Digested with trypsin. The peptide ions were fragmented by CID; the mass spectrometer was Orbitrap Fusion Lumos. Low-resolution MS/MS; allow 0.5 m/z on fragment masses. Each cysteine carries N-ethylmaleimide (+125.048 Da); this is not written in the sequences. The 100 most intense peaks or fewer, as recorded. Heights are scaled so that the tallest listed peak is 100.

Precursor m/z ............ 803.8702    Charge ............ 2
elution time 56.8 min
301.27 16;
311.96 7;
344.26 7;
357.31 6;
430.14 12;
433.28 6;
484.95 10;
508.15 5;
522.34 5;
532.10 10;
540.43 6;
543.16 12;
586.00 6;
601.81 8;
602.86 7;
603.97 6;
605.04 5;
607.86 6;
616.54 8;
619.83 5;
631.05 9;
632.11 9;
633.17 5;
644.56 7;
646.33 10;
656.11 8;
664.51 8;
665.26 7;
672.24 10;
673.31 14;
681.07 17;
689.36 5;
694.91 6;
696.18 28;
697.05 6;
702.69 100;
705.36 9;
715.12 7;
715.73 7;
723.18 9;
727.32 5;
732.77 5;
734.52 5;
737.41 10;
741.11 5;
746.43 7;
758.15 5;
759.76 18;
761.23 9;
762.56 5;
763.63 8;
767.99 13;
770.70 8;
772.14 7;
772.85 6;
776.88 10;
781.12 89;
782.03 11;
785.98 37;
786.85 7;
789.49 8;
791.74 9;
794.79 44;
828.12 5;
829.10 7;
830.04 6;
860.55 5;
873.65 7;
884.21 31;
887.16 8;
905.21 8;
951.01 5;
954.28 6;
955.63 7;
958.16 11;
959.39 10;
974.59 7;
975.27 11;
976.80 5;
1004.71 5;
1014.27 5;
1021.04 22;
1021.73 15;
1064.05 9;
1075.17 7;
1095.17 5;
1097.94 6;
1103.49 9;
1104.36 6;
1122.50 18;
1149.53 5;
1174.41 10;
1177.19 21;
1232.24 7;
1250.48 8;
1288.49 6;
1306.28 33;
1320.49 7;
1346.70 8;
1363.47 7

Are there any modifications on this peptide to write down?
Modifications to report: none.

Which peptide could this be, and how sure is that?
CQQTHCIIEGPK 0.99

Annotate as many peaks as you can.
y3+: 301.27
y4+: 430.14
b3+: 484.95
y5+: 543.16
b4+: 586.00
y6+: 656.11
b5+: 723.18
parent-H2O++: 794.79
y7+: 884.21
y9+: 1122.50
b8+: 1177.19
y10+: 1250.48
b9-H2O+: 1288.49
b9+: 1306.28
b10+: 1363.47